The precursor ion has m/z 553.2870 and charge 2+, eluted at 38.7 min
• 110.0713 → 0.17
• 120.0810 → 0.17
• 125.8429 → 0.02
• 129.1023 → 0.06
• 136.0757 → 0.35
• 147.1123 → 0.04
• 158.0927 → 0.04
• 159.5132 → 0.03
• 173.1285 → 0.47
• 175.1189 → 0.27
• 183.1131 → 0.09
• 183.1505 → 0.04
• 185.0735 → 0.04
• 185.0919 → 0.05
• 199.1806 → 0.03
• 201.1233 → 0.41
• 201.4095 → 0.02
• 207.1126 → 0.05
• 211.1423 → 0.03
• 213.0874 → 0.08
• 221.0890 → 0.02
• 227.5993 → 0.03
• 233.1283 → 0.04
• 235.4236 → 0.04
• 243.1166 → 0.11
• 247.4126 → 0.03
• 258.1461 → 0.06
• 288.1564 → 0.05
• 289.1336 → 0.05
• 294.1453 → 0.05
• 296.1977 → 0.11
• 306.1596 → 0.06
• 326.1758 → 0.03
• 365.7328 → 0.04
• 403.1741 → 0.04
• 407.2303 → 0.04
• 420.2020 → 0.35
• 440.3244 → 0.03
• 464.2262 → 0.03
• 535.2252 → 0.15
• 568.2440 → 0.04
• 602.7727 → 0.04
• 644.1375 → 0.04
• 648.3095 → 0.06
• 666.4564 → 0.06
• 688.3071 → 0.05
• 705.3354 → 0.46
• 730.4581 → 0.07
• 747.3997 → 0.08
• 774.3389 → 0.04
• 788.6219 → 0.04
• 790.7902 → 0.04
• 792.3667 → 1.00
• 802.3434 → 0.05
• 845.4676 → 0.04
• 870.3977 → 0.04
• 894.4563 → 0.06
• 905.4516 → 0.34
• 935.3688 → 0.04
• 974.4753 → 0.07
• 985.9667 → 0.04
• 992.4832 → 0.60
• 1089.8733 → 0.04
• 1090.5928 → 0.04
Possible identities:
#1 ISLSGLDNMR (confident)
Modified residues: none | Calculated mass: 1104.5597 Da | Share of listed intensity explained: 66% | Measured neutral mass: 1104.559 Da | Order not shown by the fragments: none
Annotated peaks: 158.0927 y1-NH3 | 173.1285 a2 | 175.1189 y1 | 183.1131 b2-H2O | 201.1233 b2 | 258.1461 int(LSG) | 288.1564 int(SLS) | 289.1336 y2-NH3 | 296.1977 b3-H2O | 306.1596 y2 | 403.1741 y3-NH3 | 420.2020 y3 | 535.2252 y4 | 648.3095 y5 | 688.3071 y6-NH3 | 705.3354 y6 | 792.3667 y7 | 905.4516 y8 | 974.4753 y9-H2O | 992.4832 y9

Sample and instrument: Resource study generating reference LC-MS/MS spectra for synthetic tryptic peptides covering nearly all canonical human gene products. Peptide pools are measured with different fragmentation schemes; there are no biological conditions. Sample details: run type: standard. The fragmentation method was HCD. These are synthetic peptides, not a digest.